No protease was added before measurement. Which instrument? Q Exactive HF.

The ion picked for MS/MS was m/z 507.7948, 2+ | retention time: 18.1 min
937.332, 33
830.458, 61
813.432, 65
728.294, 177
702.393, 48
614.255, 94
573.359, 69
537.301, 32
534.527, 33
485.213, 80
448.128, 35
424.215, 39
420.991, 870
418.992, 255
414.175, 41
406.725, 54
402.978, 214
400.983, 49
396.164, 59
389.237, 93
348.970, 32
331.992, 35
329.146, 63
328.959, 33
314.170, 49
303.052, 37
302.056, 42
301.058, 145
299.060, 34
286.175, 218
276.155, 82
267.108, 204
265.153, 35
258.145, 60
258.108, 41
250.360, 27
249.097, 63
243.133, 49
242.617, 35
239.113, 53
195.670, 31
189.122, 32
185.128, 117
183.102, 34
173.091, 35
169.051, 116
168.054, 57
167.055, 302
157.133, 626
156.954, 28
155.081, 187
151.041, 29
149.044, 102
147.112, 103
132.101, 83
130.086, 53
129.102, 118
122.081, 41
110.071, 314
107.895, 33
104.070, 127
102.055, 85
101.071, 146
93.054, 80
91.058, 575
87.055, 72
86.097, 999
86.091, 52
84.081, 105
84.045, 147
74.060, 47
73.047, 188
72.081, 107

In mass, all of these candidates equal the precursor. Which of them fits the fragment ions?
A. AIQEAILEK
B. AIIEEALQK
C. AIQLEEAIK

Final answer: A, AIQEAILEK.

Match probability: 99%
Annotation: 147.112 = y1; 276.155 = y2; 389.237 = y3; 573.359 = y5; 702.393 = y6; 830.458 = y7; 185.128 = b2; 129.102 = y1-H2O; 130.086 = y1-NH3; 258.145 = y2-H2O; 813.432 = y7-NH3; 406.725 = y7-H2O²⁺; 424.215 = b4-H2O; 157.133 = a2; 314.170 = internal-EAI; 329.146 = internal-QEA; 84.045 = Imm-E-H2O; 84.081 = Imm-K-NH3; 86.097 = Imm-L/I; 101.071 = Imm-Q; 102.055 = Imm-E